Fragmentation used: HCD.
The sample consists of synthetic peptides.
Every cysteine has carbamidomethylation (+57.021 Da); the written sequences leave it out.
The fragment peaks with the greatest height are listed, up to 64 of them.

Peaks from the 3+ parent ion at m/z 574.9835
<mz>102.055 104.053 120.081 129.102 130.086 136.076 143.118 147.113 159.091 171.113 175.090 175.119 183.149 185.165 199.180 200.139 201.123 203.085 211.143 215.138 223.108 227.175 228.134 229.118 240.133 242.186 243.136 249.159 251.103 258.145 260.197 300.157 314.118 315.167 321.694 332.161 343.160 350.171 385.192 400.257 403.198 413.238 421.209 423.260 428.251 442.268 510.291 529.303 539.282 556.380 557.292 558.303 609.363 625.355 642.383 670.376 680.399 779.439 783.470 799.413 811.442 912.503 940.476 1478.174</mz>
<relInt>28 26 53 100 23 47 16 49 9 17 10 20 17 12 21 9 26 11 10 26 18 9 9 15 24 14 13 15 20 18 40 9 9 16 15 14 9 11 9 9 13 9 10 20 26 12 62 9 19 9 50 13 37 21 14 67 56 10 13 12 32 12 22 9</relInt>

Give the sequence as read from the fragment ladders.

Precursor (3+) at m/z 574.9835: neutral mass 1721.929 Da.

y ions, from the C-terminus, starting at water plus a proton (19.018):
y1 147.113: +128.095 = K
y2 260.197: +113.084 = L/I
y3 423.260: +163.063 = Y
y4 510.291: +87.031 = S
y5 609.363: +99.072 = V
y6 680.399: +71.036 = A
y7 811.442: +131.043 = M
y8 940.476: +129.034 = E
Final y -> MH+: 782.46 = an unassigned stretch

b ions read from the N-terminal end; the starting point is a proton (1.007):
b2 243.136: +242.129 = perhaps E + L/I, or K + N (order unknown)
b4 442.268: +199.132 = perhaps A + K (order unknown)
b5 557.292: +115.024 = D
b6 670.376: +113.084 = L/I
b7 783.470: +113.094 = L/I
b8 912.503: +129.033 = E

What the steps support is (242.129 Da)(199.132 Da)DLLEMAVSYLK; they leave the rest open. I and L are not distinguished.

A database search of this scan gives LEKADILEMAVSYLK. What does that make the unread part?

The gap of 242.129 is LE, calculated 242.127.
The gap of 199.132 is KA, calculated 199.132.
The whole peptide comes to 1721.927 Da, against 1721.929 measured.

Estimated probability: 99%
Fragment assignments: 102.055 -> imm. E | 104.053 -> imm. M | 129.102 -> y1-18 | 130.086 -> y1-17 | 136.076 -> imm. Y | 143.118 -> internal-AV-28 | 147.113 -> y1 | 171.113 -> internal-AV | 175.090 -> internal-MA-28 | 199.180 -> internal-IL-28 | 200.139 -> internal-KA | 201.123 -> internal-DI-28 | 203.085 -> internal-MA | 215.138 -> a2 | 223.108 -> internal-SY-28 | 227.175 -> internal-IL | 229.118 -> internal-DI | 240.133 -> internal-EK-18 | 242.186 -> y2-18 | 243.136 -> b2 | 251.103 -> internal-SY | 258.145 -> internal-EK | 260.197 -> y2 | 300.157 -> internal-ADI | 315.167 -> internal-KAD | 332.161 -> internal-VSY-18 | 350.171 -> internal-VSY | 413.238 -> internal-ADIL | 421.209 -> internal-AVSY | 423.260 -> y3 | 428.251 -> internal-KADI | 442.268 -> b4 | 510.291 -> y4 | 539.282 -> b5-18 | 557.292 -> b5 | 609.363 -> y5 | 642.383 -> a6 | 670.376 -> b6 | 680.399 -> y6 | 783.470 -> b7 | 811.442 -> y7 | 912.503 -> b8 | 940.476 -> y8